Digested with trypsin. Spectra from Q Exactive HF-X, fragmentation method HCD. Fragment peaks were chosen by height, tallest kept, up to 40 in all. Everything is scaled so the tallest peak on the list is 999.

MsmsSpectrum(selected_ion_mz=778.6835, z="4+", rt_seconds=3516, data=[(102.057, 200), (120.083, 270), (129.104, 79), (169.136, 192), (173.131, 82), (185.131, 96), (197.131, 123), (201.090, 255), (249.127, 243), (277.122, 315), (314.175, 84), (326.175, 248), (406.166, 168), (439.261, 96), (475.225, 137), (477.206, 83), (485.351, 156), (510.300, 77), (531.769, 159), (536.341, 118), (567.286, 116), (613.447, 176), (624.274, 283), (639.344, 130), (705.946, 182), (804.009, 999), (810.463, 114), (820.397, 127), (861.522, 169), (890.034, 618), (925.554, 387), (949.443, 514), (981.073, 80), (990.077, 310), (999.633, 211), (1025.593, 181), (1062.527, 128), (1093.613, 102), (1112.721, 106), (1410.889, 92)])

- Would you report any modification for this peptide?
  No, none to report.

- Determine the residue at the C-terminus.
  K = lysine.

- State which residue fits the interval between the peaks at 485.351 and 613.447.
  A difference of 128.096 is observed; it matches lysine (K), residue mass 128.095.

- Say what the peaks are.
  - 485.351: y4
- 613.447: y5
- 999.633: y9
- 1112.721: y10
- 1410.889: y13
- 705.946: y13(2+)
- 804.009: y15(2+)
- 536.341: y15(3+)
- 861.522: y16(2+)
- 890.034: y17(2+)
- 925.554: y18(2+)
- 990.077: y19(2+)
- 1025.593: y20(2+)
- 277.122: b2
- 406.166: b3
- 624.274: b5
- 820.397: b7
- 949.443: b8
- 1062.527: b9
- 129.104: y1-H2O
- 981.073: y19-H2O(2+)
- 249.127: a2
- 169.136: PV-CO internal
- 185.131: LA internal
- 197.131: PV internal
- 201.090: AE internal
- 314.175: ELA internal
- 326.175: PVE internal
- 439.261: PVEL internal
- 477.206: EEFA internal
- 510.300: PVELA internal
- 639.344: PVELAE internal
- 102.057: immonium E
- 120.083: immonium F

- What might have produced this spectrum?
    FEEFAPVELAEAGDPVGLQIGTLDKPIKK (prob. 99%)